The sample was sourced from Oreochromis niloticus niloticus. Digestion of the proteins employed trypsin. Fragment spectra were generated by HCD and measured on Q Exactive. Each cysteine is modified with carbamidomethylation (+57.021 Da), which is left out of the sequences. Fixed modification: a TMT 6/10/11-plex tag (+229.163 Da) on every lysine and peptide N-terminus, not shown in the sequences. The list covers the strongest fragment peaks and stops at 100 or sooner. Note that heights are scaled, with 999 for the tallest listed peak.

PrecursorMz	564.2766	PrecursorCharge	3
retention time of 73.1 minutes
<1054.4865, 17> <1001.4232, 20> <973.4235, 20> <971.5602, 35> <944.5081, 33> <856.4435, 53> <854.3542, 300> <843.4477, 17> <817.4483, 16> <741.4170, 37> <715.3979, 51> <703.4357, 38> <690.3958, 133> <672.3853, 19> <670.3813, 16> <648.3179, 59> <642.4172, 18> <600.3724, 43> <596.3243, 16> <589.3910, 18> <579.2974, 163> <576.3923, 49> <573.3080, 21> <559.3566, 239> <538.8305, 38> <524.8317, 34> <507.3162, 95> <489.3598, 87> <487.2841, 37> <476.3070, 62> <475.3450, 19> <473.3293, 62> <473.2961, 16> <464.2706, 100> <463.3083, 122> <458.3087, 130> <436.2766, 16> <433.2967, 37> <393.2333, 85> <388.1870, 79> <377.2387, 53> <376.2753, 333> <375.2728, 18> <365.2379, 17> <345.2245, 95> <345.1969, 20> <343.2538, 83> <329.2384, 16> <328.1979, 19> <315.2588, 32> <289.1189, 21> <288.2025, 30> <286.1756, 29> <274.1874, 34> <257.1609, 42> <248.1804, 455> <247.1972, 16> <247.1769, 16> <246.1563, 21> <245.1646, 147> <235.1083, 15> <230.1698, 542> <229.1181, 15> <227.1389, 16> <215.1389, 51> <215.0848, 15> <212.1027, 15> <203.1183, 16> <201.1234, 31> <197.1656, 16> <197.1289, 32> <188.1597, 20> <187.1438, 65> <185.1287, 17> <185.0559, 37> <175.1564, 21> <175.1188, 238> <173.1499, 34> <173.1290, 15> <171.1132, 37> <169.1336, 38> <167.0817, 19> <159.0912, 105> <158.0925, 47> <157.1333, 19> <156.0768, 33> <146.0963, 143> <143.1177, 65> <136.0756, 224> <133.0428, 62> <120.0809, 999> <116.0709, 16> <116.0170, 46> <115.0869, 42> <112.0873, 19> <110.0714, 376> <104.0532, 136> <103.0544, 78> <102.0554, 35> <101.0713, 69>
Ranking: {"YADCDFMTLAVR": 0.99}
Modified residues: only the fixed ones; Theoretical neutral mass: 1689.8058 Da; Share of listed intensity explained: 48%; Cleavages seen: 10 of 11; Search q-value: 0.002; Precursor neutral mass: 1689.808 Da; Order not fixed by the main ion series: C4-D5
Assigned peaks:
| m/z | ion |
|---|---|
| 104.0532 | imm M |
| 112.0873 | imm R-NH3 |
| 120.0809 | imm F |
| 133.0428 | imm C(cam) |
| 136.0756 | imm Y |
| 158.0925 | y1-NH3 |
| 175.1188 | y1 |
| 230.1698 | intact tag |
| 257.1609 | y2-NH3 |
| 274.1874 | y2 |
| 286.1756 | internal-TLA |
| 328.1979 | y3-NH3 |
| 345.2245 | y3 |
| 365.2379 | a1 |
| 393.2333 | b1 |
| 436.2766 | a2 |
| 458.3087 | y4 |
| 464.2706 | b2 |
| 559.3566 | y5 |
| 579.2974 | b3 |
| 672.3853 | y6-H2O |
| 690.3958 | y6 |
| 854.3542 | b5 |
| 973.4235 | a6 |
| 1001.4232 | b6 |